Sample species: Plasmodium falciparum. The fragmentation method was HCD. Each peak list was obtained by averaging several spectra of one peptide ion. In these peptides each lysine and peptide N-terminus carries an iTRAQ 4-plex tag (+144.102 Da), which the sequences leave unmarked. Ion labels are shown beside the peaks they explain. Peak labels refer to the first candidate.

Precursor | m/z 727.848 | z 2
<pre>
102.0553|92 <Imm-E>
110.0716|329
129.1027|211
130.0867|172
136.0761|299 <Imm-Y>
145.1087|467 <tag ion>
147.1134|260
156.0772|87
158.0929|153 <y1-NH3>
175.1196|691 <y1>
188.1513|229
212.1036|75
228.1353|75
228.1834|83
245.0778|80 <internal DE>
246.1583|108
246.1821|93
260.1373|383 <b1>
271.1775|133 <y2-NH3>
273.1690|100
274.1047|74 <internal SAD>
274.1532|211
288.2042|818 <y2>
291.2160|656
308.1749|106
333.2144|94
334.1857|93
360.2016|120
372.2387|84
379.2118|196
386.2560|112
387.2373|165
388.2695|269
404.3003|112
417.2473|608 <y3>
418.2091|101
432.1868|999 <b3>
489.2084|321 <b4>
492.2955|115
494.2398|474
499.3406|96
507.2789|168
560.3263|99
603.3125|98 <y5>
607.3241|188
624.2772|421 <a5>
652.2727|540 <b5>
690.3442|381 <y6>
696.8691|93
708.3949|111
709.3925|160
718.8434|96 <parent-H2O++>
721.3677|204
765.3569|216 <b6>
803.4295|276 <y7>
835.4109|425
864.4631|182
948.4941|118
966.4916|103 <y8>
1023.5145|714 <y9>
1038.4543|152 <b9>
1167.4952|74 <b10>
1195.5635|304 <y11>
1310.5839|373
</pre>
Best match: DGDGYISADELR (prob. 99%)
Molecular formula: C58[13C]3H95N16[15N]O24
Monoisotopic mass: 1453.6807 Da
Cleavages seen: 9 of 11